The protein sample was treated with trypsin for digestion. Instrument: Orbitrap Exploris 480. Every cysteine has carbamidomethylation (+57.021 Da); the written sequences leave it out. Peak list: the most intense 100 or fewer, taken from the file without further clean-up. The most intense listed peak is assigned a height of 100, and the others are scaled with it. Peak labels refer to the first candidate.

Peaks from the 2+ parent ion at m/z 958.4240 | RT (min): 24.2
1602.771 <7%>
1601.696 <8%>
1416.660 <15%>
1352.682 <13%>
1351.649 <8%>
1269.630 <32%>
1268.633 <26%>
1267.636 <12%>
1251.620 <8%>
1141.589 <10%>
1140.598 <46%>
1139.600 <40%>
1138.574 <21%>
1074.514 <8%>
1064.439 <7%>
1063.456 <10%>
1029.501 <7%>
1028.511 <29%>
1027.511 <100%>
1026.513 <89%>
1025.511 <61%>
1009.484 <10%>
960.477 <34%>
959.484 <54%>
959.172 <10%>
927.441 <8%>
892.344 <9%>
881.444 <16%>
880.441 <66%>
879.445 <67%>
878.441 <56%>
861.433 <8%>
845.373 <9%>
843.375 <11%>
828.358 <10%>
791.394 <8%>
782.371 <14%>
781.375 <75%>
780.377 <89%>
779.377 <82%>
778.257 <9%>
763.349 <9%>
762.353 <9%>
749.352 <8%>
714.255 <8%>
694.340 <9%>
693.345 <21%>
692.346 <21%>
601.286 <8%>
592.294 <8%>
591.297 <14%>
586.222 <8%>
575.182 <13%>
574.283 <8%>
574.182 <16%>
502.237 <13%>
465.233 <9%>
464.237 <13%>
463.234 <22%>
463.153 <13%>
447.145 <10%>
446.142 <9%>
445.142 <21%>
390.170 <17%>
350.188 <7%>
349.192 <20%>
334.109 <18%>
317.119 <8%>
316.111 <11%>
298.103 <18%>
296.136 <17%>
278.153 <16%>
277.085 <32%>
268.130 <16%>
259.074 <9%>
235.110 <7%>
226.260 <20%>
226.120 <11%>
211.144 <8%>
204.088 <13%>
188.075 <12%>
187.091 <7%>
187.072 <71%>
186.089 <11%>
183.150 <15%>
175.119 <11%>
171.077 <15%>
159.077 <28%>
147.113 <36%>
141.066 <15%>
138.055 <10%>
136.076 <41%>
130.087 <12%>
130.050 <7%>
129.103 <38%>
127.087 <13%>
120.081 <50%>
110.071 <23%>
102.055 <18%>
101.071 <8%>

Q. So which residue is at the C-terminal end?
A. Lysine, written K.

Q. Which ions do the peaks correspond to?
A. y7 779.377, b2 187.072, y9 1025.511, y8 878.441, imm F 120.081, y1-H2O 129.103, y1 147.113, a2 159.077, y4 463.234, y6 692.346, y3 349.192, imm E 102.055, b3-H2O 298.103, internal GEM(ox) 334.109, internal M(ox)EL 390.170, y2 278.153, y5 591.297, y4 isotope 464.237, internal EGEM(ox) 463.153, b2 isotope 188.075, y11 1267.636, y1-NH3 130.087, b3 316.111, y7-NH3 762.353, b7 778.257, y7-NH3 isotope 763.349, imm Q 101.071, b7-CH4SO 714.255

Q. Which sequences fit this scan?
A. GEEGEM(ox)ELFVSTQNAMK
Conf.: very high, 99%

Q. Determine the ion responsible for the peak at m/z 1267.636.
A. The signal at m/z 1267.636 is annotated y11: the last 11 residues (ELFVSTQNAMK), charge 1+.

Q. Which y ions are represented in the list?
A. y1, y2, y3, y4, y5, y6, y7, y8, y9 and y11.

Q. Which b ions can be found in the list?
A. b2, b3 and b7.

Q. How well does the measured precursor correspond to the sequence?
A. Calculation gives m/z 958.4242, hence an error of -0.3 ppm.